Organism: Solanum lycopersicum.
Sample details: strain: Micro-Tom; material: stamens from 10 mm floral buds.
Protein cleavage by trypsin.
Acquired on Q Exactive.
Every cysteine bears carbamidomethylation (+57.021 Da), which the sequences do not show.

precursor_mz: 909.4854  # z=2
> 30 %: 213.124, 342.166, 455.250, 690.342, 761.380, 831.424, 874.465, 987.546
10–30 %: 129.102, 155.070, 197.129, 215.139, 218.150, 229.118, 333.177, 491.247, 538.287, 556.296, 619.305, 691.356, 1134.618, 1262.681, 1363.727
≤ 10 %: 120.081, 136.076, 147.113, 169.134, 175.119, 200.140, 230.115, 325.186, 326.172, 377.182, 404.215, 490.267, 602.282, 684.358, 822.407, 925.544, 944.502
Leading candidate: (+42.01)-AVEITQFLLAAQSADAK (confidence 99%)
PTMs: acetylation on the N-terminus
Elemental formula: C81H132N20O27
Calculated mass: 1816.9571 Da
Mass error: -0.5 ppm
Share of listed intensity explained: 90%
Cleavages seen: 15 of 16
Residues whose order the peaks leave open: A1-V2
Fragment annotation: 342.166 -> b3, 213.124 -> b2, 761.380 -> y8, 831.424 -> b7, 455.250 -> b4, 690.342 -> y7, 874.465 -> y9, 987.546 -> y10, 1134.618 -> y11, 538.287 -> b5-H2O, 556.296 -> b5, 229.118 -> int. VE, 491.247 -> y5, 1363.727 -> y13, 218.150 -> y2, 619.305 -> y6, 215.139 -> int. IT, 1262.681 -> y12, 333.177 -> y3, 197.129 -> int. IT-H2O, 129.102 -> y1-H2O, 120.081 -> Imm-F, 684.358 -> b6, 602.282 -> y6-NH3, 230.115 -> int. TQ, 404.215 -> y4, 490.267 -> int. ITQF, 147.113 -> y1, 377.182 -> int. TQF, 200.140 -> y2-H2O, 944.502 -> b8